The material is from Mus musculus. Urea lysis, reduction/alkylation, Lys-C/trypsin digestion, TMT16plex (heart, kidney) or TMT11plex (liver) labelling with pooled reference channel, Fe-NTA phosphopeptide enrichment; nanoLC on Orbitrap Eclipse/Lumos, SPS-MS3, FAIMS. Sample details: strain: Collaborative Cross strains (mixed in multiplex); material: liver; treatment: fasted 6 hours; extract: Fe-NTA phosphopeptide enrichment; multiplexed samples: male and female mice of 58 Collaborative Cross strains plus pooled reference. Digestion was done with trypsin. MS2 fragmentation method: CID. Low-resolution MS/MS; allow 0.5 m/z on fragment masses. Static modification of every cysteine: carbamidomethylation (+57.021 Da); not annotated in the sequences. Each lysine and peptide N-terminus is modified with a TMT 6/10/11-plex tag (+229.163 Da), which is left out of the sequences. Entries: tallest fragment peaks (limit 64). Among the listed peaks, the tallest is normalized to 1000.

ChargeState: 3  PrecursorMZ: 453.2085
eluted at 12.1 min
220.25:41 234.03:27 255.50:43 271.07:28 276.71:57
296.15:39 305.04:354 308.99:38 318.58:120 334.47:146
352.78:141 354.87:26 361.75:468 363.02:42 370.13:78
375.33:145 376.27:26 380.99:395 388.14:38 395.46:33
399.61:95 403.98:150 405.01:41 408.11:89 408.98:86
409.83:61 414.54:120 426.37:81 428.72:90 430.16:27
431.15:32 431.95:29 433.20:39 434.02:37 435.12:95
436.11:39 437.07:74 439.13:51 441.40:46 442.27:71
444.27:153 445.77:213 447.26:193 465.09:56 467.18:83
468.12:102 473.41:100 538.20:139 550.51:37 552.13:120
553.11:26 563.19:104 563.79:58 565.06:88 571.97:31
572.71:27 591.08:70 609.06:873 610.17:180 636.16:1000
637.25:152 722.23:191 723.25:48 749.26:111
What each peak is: {"y2": 271.07, "y5²⁺": 276.71, "y6²⁺": 305.04, "y7²⁺": 361.75, "b2-H3PO4": 370.13, "b5²⁺": 375.33, "y3": 408.11, "y9²⁺": 445.77, "y4": 465.09, "b3-H3PO4": 467.18, "b2": 468.12, "b4-H3PO4": 538.20, "y5": 552.13, "y5 13C": 553.11, "b10-H3PO4²⁺": 563.79, "b3": 565.06, "y6": 609.06, "y6 13C": 610.17, "b4": 636.16, "b4 13C": 637.25, "y7": 722.23, "y7 13C": 723.25, "b5": 749.26}
Putative peptide: AS[+79.9663]PALGSGHHD, probability 0.99
Modified residues: phosphorylation on S2; Elemental formula: C51[13C]4H86N16[15N]O21P; Precursor error: +0.8 ppm; Cleavages seen: 8 of 10; Order not shown by the fragments: A1-S2, H10-D11